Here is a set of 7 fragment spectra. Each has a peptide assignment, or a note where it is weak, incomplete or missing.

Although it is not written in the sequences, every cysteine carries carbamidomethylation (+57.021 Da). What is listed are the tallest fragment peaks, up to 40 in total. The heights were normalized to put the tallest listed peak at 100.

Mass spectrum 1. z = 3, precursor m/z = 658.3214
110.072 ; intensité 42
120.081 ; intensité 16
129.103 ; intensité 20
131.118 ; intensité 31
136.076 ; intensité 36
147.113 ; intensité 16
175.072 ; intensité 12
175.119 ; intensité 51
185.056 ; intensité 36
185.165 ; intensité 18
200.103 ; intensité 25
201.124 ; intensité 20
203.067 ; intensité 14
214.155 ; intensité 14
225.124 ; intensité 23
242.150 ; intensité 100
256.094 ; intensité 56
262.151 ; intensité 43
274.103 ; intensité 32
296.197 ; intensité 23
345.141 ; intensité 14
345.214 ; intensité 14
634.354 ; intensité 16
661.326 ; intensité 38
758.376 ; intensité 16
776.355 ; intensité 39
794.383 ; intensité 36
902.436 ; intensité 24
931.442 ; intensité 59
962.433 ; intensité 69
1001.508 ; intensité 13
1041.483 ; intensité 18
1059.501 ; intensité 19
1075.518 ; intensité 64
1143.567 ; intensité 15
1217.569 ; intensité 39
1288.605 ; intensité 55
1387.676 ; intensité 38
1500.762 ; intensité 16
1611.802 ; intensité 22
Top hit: not identified

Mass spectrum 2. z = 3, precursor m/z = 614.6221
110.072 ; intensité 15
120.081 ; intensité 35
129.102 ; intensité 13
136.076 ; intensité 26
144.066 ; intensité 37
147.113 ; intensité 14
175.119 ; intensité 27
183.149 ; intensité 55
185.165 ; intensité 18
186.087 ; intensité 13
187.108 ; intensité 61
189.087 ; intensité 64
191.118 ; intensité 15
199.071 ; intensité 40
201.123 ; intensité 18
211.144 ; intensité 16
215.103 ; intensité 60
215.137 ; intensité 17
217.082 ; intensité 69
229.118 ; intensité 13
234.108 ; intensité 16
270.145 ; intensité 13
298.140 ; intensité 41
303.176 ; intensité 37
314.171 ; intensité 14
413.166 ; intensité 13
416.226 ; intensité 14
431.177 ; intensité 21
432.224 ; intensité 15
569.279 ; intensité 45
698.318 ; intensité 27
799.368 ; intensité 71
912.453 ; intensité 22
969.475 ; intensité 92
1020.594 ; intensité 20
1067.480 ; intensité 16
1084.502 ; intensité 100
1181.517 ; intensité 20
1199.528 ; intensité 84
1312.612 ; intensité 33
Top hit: DTVDVLDN[Deamidated]GLTEHEQR, probability 99%
PTMs: deamidation on N8; Calculated monoisotopic mass: 1840.8439 Da; Error: +0.3 ppm; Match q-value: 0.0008
Ions assigned: 110.072 = immonium H; 175.119 = y1; 187.108 = internal VD-CO; 189.087 = a2; 199.071 = b2-H2O; 201.123 = internal TV; 215.103 = internal VD; 215.137 = internal LT; 217.082 = b2; 229.118 = internal LD; 298.140 = b3-H2O; 303.176 = y2; 314.171 = internal VDV; 413.166 = b4-H2O; 431.177 = b4; 432.224 = y3; 569.279 = y4; 698.318 = y5; 799.368 = y6; 912.453 = y7; 969.475 = y8; 1067.480 = y9-NH3; 1084.502 = y9; 1181.517 = y10-H2O; 1199.528 = y10; 1312.612 = y11

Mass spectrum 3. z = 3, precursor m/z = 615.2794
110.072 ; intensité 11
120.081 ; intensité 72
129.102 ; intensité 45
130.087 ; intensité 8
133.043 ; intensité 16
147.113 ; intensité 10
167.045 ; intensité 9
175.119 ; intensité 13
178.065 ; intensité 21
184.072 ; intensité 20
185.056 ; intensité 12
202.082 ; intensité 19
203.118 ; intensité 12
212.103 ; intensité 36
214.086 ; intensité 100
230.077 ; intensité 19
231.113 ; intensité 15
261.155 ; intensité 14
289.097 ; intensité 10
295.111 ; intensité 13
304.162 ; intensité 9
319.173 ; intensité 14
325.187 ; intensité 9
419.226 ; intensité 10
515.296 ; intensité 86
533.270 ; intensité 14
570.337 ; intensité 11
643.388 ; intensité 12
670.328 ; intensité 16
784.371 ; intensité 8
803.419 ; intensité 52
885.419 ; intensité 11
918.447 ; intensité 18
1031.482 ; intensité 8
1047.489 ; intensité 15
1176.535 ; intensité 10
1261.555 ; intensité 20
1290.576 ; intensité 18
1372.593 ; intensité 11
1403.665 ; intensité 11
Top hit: NDPNLNEEN[Deamidated]CKPVGSR, probability 99%
PTMs: deamidation on N9; Calculated monoisotopic mass: 1842.8166 Da; Error: -0.1 ppm; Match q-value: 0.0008; Source protein: E1 ubiquitin-activating enzyme (LOC118269427, A0A2H1X2R9); Position in protein: 425-440
Ions assigned: 133.043 = immonium C(cam); 175.119 = y1; 202.082 = a2; 230.077 = b2; 319.173 = y3; 325.187 = internal PNL; 515.296 = y5; 643.388 = y6; 803.419 = y7; 918.447 = y8; 1047.489 = y9; 1176.535 = y10; 1290.576 = y11; 1403.665 = y12

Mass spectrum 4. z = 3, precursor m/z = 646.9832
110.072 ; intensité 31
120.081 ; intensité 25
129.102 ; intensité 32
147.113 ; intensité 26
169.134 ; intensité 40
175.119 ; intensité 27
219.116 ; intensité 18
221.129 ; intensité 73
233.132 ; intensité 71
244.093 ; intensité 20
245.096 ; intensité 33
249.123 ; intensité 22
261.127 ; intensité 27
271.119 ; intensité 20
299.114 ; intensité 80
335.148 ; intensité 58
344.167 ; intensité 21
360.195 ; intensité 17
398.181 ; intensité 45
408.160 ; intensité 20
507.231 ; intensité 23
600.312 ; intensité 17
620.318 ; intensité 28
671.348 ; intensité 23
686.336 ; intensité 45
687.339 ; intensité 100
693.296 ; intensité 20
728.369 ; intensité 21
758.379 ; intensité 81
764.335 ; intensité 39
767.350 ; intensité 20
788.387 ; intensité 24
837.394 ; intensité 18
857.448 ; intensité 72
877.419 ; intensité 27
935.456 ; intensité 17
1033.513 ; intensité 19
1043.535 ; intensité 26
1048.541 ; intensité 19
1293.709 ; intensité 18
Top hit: MIM[Dioxidation]VLM[Oxidation]ESVVSGHQTTK, probability 55%; else M[Dioxidation]IMVLM[Oxidation]ESVVSGHQTTK, probability 30%
The site of the modification is ambiguous.
Source protein: Large ribosomal subunit protein bL33m (LOC118267426, A0A2H1VY37); Position in protein: 15-31
Ions assigned for the first candidate: 110.072 = immonium H; 129.102 = y1-H2O; 147.113 = y1; 360.195 = internal VLM[Oxidation]; 408.160 = b3; 507.231 = b4; 620.318 = b5; 671.348 = y6; 758.379 = y7; 767.350 = b6; 837.394 = b15-H2O^2; 857.448 = y8

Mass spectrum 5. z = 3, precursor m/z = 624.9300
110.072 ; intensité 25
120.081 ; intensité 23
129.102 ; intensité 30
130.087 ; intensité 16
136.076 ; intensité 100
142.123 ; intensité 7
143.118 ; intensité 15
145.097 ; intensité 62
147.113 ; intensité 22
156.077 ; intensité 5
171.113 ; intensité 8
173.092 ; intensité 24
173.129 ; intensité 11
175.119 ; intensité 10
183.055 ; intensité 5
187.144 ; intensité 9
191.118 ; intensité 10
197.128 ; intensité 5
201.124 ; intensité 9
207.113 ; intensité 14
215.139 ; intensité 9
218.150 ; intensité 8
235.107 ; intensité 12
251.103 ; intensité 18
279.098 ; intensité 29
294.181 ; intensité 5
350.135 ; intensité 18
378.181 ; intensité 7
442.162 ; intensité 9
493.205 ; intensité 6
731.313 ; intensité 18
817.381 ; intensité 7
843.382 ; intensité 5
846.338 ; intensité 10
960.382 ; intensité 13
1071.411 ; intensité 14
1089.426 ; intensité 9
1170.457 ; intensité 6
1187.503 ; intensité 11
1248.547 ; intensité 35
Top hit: TAYDYAVENN[Deamidated]HTDCAK, probability 90%; else TAYDYAVEN[Deamidated]NHTDCAK, probability 5%
The site of the modification is ambiguous.
PTMs: deamidation on N10; Calculated monoisotopic mass: 1871.7632 Da; Error: +2.6 ppm; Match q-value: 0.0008
Ions assigned for the first candidate: 110.072 = immonium H; 129.102 = y1-H2O; 130.087 = y1-NH3; 136.076 = immonium Y; 143.118 = internal AV-CO; 145.097 = a2; 147.113 = y1; 171.113 = internal AV; 173.092 = b2; 201.124 = y2-NH3; 207.113 = internal AY-CO; 218.150 = y2; 235.107 = internal AY; 251.103 = internal YD-CO; 279.098 = internal YD; 350.135 = internal AYD; 378.181 = y3; 442.162 = internal YDY; 493.205 = y4; 731.313 = y6; 846.338 = y7; 960.382 = y8; 1071.411 = y9-H2O; 1089.426 = y9

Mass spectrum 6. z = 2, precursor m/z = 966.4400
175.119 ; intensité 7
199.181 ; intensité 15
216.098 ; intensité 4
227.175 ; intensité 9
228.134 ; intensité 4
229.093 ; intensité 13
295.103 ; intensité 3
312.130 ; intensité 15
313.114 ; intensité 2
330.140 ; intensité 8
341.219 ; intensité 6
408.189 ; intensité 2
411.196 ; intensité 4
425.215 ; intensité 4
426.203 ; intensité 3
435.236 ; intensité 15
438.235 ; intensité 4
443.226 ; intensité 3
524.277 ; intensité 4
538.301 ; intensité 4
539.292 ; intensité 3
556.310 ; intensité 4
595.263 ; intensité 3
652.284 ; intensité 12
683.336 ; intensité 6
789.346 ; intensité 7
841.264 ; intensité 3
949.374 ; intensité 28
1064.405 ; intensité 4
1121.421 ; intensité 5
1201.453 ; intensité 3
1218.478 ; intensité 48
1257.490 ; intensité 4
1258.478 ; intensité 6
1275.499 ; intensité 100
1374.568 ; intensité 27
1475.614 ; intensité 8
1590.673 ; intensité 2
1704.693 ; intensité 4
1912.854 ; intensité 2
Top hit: IINNTVGPGDCHGCPYR selected as M+2, probability 99%
PTMs: only the fixed ones; Calculated monoisotopic mass: 1928.8622 Da; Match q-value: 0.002
Ions assigned: 175.119 = y1; 199.181 = a2; 216.098 = internal NT; 227.175 = b2; 228.134 = internal IN; 229.093 = internal NN; 312.130 = internal NNT-H2O; 330.140 = internal NNT; 341.219 = b3; 435.236 = y3; 438.235 = b4-NH3; 443.226 = internal INNT; 538.301 = b5-H2O; 556.310 = b5; 595.263 = y4; 652.284 = y5; 789.346 = y6; 949.374 = y7; 1064.405 = y8; 1121.421 = y9; 1201.453 = y10-NH3; 1218.478 = y10; 1257.490 = y11-H2O; 1258.478 = y11-NH3; 1275.499 = y11; 1374.568 = y12; 1475.614 = y13

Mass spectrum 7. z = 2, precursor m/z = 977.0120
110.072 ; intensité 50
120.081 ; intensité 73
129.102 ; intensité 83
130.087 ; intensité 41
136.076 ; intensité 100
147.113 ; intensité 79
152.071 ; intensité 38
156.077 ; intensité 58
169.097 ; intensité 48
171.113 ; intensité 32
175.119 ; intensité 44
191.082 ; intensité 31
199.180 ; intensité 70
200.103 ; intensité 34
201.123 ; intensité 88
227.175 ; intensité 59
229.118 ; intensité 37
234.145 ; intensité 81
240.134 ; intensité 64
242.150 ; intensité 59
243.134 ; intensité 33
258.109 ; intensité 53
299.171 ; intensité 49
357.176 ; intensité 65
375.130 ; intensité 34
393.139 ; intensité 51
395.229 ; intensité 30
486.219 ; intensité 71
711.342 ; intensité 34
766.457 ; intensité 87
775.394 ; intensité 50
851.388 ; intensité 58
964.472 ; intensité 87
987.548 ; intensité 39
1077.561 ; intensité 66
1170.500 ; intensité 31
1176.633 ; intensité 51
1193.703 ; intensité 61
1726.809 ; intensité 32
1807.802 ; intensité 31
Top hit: DIQEVEHLLVADNQISK selected as M+2, probability 99%
PTMs: none; Calculated monoisotopic mass: 1950.0058 Da; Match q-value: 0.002
Ions assigned: 110.072 = immonium H; 129.102 = y1-H2O; 130.087 = y1-NH3; 147.113 = y1; 201.123 = a2; 229.118 = b2; 234.145 = y2; 357.176 = b3; 486.219 = b4; 775.394 = y7; 851.388 = b7; 964.472 = b8; 987.548 = y9; 1077.561 = b9; 1176.633 = b10

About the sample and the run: Species listed for the study: Spodoptera frugiperda and Trichoplusia ni. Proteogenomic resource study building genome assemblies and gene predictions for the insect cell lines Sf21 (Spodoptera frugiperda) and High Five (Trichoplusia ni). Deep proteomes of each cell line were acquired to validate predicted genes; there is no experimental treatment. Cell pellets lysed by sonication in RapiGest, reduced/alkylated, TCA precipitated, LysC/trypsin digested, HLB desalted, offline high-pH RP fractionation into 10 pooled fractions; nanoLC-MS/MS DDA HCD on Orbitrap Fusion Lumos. Protease used: trypsin. The peak lists were processed by MaxQuant, which moves fragments of known charge to their 1+ m/z.